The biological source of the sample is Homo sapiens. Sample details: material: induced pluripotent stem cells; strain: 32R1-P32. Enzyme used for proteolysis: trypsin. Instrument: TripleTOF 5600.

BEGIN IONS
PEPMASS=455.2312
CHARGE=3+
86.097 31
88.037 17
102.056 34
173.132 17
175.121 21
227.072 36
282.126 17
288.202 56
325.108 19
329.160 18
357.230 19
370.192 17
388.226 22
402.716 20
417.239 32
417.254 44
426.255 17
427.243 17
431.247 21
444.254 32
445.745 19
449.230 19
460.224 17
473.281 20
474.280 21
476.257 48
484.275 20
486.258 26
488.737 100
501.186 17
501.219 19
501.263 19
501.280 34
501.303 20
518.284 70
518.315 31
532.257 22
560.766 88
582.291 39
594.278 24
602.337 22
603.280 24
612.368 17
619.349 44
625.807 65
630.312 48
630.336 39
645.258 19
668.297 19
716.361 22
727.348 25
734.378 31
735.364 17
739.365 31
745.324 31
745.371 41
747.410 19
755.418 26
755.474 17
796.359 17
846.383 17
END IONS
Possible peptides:
1. RLSSGEDTTELR: 0.99
PTMs: none; Elemental formula: C54H94N18O23; Error: -1.6 ppm; Share of listed intensity explained: 32%; Bond coverage: 9 of 11; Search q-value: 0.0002
Peaks accounted for: {"Imm-L/I": 86.097, "Imm-E": 102.056, "y(1)": 175.121, "y(2)": 288.202, "b(3)": 357.230, "y(3)": 417.239, "b(4)": 444.254, "parent-H2O^3": 449.230, "a(5)": 473.281, "y(4)-NH3": 501.263, "b(5)": 501.280, "y(4)": 518.284, "y(5)": 619.349, "b(6)": 630.312, "y(6)-H2O": 716.361, "b(7)-H2O": 727.348, "y(6)": 734.378, "b(8)": 846.383}